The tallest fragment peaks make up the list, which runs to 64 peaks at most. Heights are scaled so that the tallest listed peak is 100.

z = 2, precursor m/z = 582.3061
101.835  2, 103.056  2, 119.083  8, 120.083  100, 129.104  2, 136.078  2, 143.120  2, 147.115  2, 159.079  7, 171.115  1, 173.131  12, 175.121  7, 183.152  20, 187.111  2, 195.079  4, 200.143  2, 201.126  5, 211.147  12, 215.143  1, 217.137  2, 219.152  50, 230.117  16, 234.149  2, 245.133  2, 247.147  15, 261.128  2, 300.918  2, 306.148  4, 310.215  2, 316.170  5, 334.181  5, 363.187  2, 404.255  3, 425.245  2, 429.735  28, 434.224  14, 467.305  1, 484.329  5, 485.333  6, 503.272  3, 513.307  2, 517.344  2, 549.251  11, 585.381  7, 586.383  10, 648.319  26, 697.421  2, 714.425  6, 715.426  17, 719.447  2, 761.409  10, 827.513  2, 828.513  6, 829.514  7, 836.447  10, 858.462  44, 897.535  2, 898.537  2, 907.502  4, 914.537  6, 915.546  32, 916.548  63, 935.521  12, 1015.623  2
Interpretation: TGFPIVDAGMR (almost certain, 99%)
Modifications: none | Calculated mass: 1162.5805 Da | Precursor mass error: +14.7 ppm | Backbone bonds with an ion: 8 of 10 | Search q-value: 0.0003 | Order taken from the database: T1-G2, G9-M10
Explained peaks:
120.08: imm. F
159.08: b2
175.12: y1
306.15: b3
310.22: int(PIV)
363.19: y3
425.25: int(PIVD)
429.74: y8++
434.22: y4
503.27: y9++
549.25: y5
648.32: y6
761.41: y7
858.46: y8
Probable co-eluting peptide: FVSIETPIVR/2 at m/z 580.85, with b2 247.15, b3 334.18, y4 484.33, y5 585.38, y6 714.43, y7 827.51, y8 914.54

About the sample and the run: Recorded for this sample: material: bacterial cells; medium: meat simulation medium; time: exponential growth phase. Digested with trypsin. Note that the data were acquired on Q Exactive HF-X with HCD fragmentation.